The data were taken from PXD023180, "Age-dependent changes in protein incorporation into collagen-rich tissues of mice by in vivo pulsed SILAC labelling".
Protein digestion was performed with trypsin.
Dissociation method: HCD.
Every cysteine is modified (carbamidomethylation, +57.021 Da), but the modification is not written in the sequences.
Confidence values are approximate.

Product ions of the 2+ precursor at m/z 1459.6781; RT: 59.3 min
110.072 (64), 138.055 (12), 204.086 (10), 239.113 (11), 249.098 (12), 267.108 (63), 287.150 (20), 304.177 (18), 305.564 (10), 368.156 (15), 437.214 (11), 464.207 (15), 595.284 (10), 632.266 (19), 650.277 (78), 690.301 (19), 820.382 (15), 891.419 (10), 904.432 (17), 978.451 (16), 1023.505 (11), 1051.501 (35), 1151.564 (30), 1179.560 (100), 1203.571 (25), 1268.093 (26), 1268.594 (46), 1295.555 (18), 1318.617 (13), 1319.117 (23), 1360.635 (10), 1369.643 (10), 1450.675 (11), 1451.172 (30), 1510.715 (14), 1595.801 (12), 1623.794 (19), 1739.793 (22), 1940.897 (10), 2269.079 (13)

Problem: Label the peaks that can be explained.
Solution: 650.277: y5, 820.382: y7 +GI, 891.419: y8 +A, 978.451: y9 +S, 1295.555: y12 +GME, 1739.793: y16, 304.177: b2 +FR, 464.207: b3 +C, 690.301: b5 +PE, 904.432: b7 +TL, 1051.501: b8 +F, 1179.560: b9 +Q, 1510.715: b12 +PSF, 1623.794: b13 +I, 1940.897: b16 +GME, 2269.079: b20, 1203.571: b21(2+) +H, 1268.093: b22(2+) +E, 1318.617: b23(2+) +T, 632.266: y5-18, 287.150: b2-17, 1360.635: b24-17(2+), 1023.505: a8, 1151.564: a9, 1595.801: a13, 1450.675: precursor-18(2+), 1451.172: precursor-17(2+), 239.113: internal HE-28, 249.098: internal HE-18, 267.108: internal HE, 368.156: internal HET, 437.214: internal GIHE, 110.072: imm(H), 1268.594: b22(2+) M+1, 1319.117: b23(2+) M+1

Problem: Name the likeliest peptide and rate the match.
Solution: FRCPETLFQPSFIGMESAGIHETTY
P(correct): 0.99

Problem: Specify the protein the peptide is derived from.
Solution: Actin, alpha skeletal muscle (Acta1, P68134), residues 257 to 281; it is shared, with other genes numbering 4.